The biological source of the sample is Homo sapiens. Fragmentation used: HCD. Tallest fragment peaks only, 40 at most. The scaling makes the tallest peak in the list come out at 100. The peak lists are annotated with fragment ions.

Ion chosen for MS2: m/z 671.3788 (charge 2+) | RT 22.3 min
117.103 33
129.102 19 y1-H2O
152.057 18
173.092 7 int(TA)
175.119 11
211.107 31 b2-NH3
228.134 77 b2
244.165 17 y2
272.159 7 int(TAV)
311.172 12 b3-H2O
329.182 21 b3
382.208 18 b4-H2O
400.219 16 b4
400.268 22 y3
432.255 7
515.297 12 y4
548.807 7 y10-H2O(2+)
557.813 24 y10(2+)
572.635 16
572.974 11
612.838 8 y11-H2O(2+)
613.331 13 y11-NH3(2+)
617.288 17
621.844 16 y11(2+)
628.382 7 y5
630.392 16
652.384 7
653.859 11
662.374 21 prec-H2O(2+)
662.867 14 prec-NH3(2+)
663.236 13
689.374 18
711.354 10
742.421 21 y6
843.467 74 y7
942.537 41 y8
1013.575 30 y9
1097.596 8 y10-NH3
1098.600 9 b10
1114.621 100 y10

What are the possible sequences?
VQTAVTNIDRPK
Posterior probability: 99%

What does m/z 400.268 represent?
At m/z 400.268: y3, corresponding to the last 3 residues (RPK), charge 1+.